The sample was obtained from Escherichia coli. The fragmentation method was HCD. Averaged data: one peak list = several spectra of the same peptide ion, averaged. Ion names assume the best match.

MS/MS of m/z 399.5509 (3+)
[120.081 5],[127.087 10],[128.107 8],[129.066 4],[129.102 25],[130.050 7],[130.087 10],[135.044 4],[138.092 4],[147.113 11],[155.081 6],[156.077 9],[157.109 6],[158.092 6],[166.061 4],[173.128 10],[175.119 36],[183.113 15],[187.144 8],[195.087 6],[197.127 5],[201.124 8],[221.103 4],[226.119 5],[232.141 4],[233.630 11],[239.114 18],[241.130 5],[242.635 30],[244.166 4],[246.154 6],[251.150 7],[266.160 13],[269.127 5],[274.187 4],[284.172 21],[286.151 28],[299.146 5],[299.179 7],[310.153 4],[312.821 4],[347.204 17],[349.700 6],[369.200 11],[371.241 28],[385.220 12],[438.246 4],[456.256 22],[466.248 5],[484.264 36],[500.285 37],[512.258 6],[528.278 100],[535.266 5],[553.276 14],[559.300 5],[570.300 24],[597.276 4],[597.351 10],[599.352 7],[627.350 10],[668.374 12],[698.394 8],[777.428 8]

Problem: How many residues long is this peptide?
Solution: The peptide is 10 residues long.

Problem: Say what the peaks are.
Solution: 147.113 is y1 | 284.172 is y2 | 385.220 is y3 | 456.256 is y4 | 570.300 is y5 | 286.151 is b2 | 528.278 is b4 | 627.350 is b5 | 129.102 is y1-H2O | 130.087 is y1-NH3 | 266.160 is y2-H2O | 438.246 is y4-H2O | 553.276 is y5-NH3 | 512.258 is y9-NH3(2+) | 269.127 is b2-NH3 | 371.241 is a3 | 500.285 is a4 | 599.352 is a5 | 310.153 is int(ATH)

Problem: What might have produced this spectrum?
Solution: RELEVNATHK (confidence 0.99)

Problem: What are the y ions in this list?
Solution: y1, y2, y3, y4 and y5.

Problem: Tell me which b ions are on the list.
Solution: b2, b4 and b5.